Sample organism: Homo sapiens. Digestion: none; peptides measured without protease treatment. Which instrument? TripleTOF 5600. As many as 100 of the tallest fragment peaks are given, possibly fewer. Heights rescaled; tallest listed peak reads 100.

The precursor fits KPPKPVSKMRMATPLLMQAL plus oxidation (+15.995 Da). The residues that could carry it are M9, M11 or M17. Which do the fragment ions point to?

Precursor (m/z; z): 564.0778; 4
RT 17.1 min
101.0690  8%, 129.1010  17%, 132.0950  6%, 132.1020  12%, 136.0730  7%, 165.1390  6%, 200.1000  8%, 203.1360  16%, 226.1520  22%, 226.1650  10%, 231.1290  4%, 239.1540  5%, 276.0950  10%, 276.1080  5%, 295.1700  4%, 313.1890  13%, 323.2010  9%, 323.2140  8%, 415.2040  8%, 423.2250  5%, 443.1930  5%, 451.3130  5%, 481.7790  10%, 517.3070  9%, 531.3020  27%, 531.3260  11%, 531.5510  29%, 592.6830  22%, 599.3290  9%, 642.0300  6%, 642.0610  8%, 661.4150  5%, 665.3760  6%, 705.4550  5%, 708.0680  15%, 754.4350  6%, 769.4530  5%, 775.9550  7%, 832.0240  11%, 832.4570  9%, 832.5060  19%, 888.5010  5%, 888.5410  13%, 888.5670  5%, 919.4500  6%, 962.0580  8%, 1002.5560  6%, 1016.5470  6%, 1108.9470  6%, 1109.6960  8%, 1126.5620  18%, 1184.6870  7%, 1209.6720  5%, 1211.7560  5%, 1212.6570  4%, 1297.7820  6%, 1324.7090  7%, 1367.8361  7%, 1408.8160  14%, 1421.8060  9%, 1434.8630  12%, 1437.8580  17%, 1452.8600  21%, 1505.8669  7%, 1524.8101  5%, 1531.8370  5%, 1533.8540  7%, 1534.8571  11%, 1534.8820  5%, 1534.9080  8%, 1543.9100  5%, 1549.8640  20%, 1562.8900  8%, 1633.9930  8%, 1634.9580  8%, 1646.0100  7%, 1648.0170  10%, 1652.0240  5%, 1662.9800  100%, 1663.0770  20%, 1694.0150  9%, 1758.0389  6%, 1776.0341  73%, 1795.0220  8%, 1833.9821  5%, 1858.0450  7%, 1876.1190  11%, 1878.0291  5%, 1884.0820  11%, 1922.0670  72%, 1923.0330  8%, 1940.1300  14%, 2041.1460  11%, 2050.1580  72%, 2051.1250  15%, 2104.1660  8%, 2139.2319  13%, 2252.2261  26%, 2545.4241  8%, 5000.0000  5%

It is M17, and not M11, that fits b_16³⁺ at 592.6830, b_15 at 1662.9800 and b_16 at 1776.0341. M17 fits b_16³⁺ at 592.6830, b_15 at 1662.9800 and b_16 at 1776.0341; the alternative, M9, fails to. Assigned site M17: KPPKPVSKMRMATPLLM(ox)QAL.

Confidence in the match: fairly high
Marked peaks: y_1 132.10, y_2 203.14, b_2 226.15, b_3 323.21, b_4 451.31, b_13 1452.86, b_14 1549.86, b_14³⁺ 517.31, b_15 1662.98, b_16 1776.03, b_16²⁺ 888.54, b_16³⁺ 592.68, b_17 1923.03, b_17²⁺ 962.06, b_18 2051.13, b_19³⁺ 708.07, y_3-H2O 313.19, b_5-NH3 531.33, b_13-H2O 1434.86, b_14-H2O 1531.84, b_16-H2O 1758.04, b_19-H2O 2104.17, a_15 1634.96, internal PLLM(ox)Q 599.33, imm. Q 101.07